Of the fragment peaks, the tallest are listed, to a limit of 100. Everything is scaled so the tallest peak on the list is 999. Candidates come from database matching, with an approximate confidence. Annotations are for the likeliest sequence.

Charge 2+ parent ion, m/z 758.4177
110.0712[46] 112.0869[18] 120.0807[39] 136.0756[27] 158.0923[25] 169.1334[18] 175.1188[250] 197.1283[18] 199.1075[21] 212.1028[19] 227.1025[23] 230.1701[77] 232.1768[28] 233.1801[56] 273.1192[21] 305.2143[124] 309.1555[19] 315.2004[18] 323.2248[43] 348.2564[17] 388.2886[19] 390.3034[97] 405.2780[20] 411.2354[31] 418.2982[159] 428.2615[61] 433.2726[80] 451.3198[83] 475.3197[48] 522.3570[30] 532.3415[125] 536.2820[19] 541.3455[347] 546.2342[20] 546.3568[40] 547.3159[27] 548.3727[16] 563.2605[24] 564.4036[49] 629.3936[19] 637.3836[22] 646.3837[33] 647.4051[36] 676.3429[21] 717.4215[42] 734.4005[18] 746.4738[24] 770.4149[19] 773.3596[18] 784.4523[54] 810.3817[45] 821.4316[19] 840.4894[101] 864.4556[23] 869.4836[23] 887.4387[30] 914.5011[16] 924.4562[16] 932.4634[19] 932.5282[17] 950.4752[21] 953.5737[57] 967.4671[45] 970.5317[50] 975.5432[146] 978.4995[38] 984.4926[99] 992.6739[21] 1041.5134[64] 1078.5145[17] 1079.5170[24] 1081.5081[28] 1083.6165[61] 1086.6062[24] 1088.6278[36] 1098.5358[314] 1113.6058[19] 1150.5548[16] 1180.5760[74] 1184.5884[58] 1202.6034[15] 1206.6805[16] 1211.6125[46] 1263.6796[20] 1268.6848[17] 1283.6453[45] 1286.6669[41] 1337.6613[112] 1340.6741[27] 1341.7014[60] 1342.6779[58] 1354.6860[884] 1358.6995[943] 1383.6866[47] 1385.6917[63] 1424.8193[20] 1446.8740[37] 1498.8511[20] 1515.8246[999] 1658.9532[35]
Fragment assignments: 175.1188 y1+; 563.2605 y4+; 676.3429 y5+; 887.4387 y7+; 984.4926 y8+; 1041.5134 y9+; 1098.5358 y10+; 418.2982 b1+; 475.3197 b2+; 532.3415 b3+; 629.3936 b4+; 840.4894 b6+; 953.5737 b7+; 1113.6058 b8+; 158.0923 y1-NH3+; 273.1192 y2-NH3+; 546.2342 y4-NH3+; 773.3596 y6-NH3+; 967.4671 y8-NH3+; 1081.5081 y10-NH3+; 390.3034 a1+; 1515.8246 parent+; 212.1028 internal-GGP; 309.1555 internal-PPN; 112.0869 immonium R-NH3; 305.2143 intact tag
Hits:
* (+304.21)-IGGPPNIC(+57.02)LDR (prob. 0.99)
Modifications: a TMTpro tag on the N-terminus and carbamidomethylation on C8; Chemical formula: C59[13C]7H111N17[15N]2O19S; Calculated mass: 1514.8200 Da; Bonds covered: 8 of 10; From protein: Signal transducer and activator of transcription 3 (Stat3, P52631); Position in protein: 252-262; Taxon: Rattus norvegicus; Precursor neutral mass: 1514.821 Da; Order not fixed by the main ion series: P5-N6, L9-D10

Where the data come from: The analysed material came from Rattus norvegicus. Experimental condition: material: hippocampus; time: aged (70 weeks old at start); tmt mix: ethanol gavage and water gavage rats; fraction: 17. Enzyme used for proteolysis: trypsin. Analysis was carried out on Q Exactive HF.